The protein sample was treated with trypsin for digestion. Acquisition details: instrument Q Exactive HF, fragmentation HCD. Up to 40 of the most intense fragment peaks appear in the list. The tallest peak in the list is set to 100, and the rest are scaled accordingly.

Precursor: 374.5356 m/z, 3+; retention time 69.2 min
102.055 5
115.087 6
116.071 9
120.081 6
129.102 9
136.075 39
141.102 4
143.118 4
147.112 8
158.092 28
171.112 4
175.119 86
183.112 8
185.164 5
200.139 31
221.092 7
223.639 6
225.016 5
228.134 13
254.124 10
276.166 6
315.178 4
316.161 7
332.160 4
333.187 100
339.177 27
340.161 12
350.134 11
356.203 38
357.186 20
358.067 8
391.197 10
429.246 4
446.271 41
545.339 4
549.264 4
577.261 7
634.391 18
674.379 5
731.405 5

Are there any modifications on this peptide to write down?
No modifications to list.

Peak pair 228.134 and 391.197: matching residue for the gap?
The spacing comes out at 163.063. That corresponds to tyrosine (Y), residue mass 163.063.

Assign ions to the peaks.
E immonium at 102.055, Y immonium at 136.075, internal-IG-CO at 143.118, y1-NH3 at 158.092, internal-IG at 171.112, y1 at 175.119, a2 at 200.139, internal-YG at 221.092, y4++ at 223.639, b2 at 228.134, y2 at 276.166, y3-H2O at 315.178, y3-NH3 at 316.161, y3 at 333.187, internal-YGE at 350.134, b3 at 391.197, y4-NH3 at 429.246, y4 at 446.271, y5 at 545.339, a5 at 549.264, b5 at 577.261, y6 at 674.379, y7 at 731.405

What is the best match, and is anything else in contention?
NLYGEVIGTR
Posterior probability: 0.99